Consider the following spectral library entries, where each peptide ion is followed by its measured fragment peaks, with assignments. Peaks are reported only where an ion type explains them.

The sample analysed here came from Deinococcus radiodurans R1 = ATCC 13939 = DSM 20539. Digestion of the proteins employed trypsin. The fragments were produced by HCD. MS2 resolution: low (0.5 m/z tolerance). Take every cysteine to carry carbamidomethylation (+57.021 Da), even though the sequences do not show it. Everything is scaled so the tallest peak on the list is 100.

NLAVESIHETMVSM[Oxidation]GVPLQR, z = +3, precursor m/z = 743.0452
157.20	8 (y(1)-H2O)
175.18	12 (y(1))
200.25	73 (a(2))
228.17	54 (b(2))
299.22	41 (b(3))
398.35	18 (b(4))
513.47	100 (y(4))
514.49	14 (y(4) M+1)
612.38	15 (y(5))
669.59	28 (y(6))
670.60	9 (y(6) M+1)
903.61	34 (y(8))
904.68	8 (y(8) M+1)
915.57	8 (y(16) 2+)
965.18	29 (y(17) 2+)
1000.81	37 (y(18) 2+)
1094.86	10 (b(10))
1207.87	8 (b(11)-H2O)
1225.89	10 (b(11))
Chance of being right: 0.98